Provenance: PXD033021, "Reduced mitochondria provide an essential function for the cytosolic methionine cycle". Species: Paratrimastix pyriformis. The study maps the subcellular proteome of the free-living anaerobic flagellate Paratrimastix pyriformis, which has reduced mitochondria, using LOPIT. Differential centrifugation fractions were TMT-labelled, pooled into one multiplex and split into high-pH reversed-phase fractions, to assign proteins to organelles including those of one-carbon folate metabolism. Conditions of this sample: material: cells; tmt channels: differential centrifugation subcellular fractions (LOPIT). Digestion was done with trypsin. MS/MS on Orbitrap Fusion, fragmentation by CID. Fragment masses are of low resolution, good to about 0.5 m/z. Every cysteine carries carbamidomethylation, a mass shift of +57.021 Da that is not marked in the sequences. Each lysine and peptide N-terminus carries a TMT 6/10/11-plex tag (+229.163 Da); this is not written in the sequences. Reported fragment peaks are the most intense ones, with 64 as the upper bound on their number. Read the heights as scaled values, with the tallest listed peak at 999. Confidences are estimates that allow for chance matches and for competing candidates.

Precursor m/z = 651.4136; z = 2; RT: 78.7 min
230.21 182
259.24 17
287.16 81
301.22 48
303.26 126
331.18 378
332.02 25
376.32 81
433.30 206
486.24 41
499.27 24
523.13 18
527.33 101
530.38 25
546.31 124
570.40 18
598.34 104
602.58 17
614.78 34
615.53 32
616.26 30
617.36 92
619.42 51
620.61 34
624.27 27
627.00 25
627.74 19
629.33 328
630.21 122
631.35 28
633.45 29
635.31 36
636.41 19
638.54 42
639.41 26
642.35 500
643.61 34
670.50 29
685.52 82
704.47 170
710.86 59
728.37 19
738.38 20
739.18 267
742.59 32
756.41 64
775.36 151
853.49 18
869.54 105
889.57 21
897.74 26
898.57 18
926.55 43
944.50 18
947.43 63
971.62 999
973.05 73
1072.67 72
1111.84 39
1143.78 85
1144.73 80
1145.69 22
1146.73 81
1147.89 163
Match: TPVASALGK 0.99
Mods: only the fixed ones
Formula: C53[13C]8H106N12[15N]2O16
Calculated mass: 1300.8120 Da
Precursor error: +0.5 ppm
Cleavages seen: 7 of 8
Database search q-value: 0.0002
Protein match: ubiquitinyl hydrolase 1 (PAPYR_9203, A0ABQ8UD28)
Protein positions: 1009-1017
Protein's organism: Paratrimastix pyriformis
Order taken from the database: P2-V3
Peak identities: a1 303.26 | b1 331.18 | y1 376.32 | y2 433.30 | y8(2+) 486.24 | a3 499.27 | b3 527.33 | y3 546.31 | b4 598.34 | y4 617.36 | precursor-18(2+) 642.35 | b5 685.52 | y5 704.47 | b6-18 738.38 | b6 756.41 | y6 775.36 | b7 869.54 | b8 926.55 | y8 971.62